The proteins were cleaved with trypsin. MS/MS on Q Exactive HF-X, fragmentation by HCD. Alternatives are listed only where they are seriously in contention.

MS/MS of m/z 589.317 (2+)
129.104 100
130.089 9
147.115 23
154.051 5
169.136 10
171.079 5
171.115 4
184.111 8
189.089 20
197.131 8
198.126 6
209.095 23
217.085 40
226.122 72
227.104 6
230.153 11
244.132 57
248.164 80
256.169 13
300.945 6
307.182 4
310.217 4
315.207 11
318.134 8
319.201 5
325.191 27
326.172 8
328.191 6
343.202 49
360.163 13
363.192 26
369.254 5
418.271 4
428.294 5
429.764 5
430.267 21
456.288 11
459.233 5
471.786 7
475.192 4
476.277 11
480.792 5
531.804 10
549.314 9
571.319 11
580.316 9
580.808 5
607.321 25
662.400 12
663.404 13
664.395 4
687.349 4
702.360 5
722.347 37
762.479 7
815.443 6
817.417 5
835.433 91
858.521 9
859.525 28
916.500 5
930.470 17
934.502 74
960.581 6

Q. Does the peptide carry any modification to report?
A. No modification to report.

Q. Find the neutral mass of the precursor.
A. 1176.619 Da, the result of (m/z minus 1.00728) times 2.

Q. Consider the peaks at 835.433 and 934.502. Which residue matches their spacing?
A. Taking the difference yields 99.069, in agreement with valine (V), residue mass 99.068.

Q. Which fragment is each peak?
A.
129.104  y1-H2O+
835.433  y7+
248.164  y2+
934.502  y8+
226.122  b2-H2O+
244.132  b2+
343.202  b3+
722.347  y6+
325.191  b3-H2O+
363.192  y3+
607.321  y5+
147.115  y1+
930.470  b8+
360.163  int LDM
456.288  b4+
230.153  y2-H2O+
571.319  b5+
476.277  y4+
315.207  a3+
531.804  y9++
580.316  prec-H2O++
130.089  y1-NH3+
326.172  b3-NH3+
227.104  b2-NH3+
328.191  int VLD
815.443  b7+
580.808  prec-NH3++
459.233  int VLDM
817.417  y7-H2O+
702.360  b6+
428.294  a4+
916.500  y8-H2O+
475.192  int DMID

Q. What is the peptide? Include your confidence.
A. DKVLDMIDTK (confidence 99%)
Likely interfering peptide: SETPVIMVTAK (2+), giving b2+ 217.085, b3+ 318.134, y3+ 319.201, y4+ 418.271, y5+ 549.314, y6+ 662.400, y8+ 858.521